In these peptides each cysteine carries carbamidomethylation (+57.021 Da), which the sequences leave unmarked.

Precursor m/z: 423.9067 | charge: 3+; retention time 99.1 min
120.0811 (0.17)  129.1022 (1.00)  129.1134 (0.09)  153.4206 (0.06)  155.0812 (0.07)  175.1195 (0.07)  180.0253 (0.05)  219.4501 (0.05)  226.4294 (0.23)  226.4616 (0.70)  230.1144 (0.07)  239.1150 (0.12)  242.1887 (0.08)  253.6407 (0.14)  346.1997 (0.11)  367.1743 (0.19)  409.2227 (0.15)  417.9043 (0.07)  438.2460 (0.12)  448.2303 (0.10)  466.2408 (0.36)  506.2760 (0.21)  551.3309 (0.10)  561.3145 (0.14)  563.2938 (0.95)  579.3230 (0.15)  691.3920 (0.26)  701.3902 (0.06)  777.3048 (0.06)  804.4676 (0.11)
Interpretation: HTGAVLKGPFSR (99%)
PTMs: none
Molecular formula: C57H92N18O15
Theoretical neutral mass: 1268.6990 Da
Precursor mass error: -0.5 ppm
Matched intensity: 63%
Bonds covered: 8 of 11
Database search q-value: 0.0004
From protein: Dolichyl-diphosphooligosaccharide--protein glycosyltransferase subunit 1 (RPN1, P04843)
Taxon: Homo sapiens
Matched peaks: 120.08 is Imm-F; 129.11 is Imm-R; 155.08 is internal GP; 175.12 is y1; 230.11 is internal TGA; 239.12 is b2; 242.19 is internal LK; 253.64 is y4++; 346.20 is y6++; 367.17 is b4; 409.22 is y3; 417.90 is parent-H2O+++; 438.25 is a5; 448.23 is b5-H2O; 466.24 is b5; 506.28 is y4; 551.33 is a6; 561.31 is b6-H2O; 563.29 is y5; 579.32 is b6; 691.39 is y6; 804.47 is y7

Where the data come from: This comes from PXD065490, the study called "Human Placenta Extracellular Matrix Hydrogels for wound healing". Sample: Homo sapiens. The study develops injectable hydrogels from decellularized human placental extracellular matrix, with and without tannic acid crosslinking, for wound healing. Proteomics was used to characterise the protein content of the decellularized placental matrix; the runs form no compared groups. Sample details: material: decellularized placental extracellular matrix. The digestion used trypsin. Run on Orbitrap Exploris 480.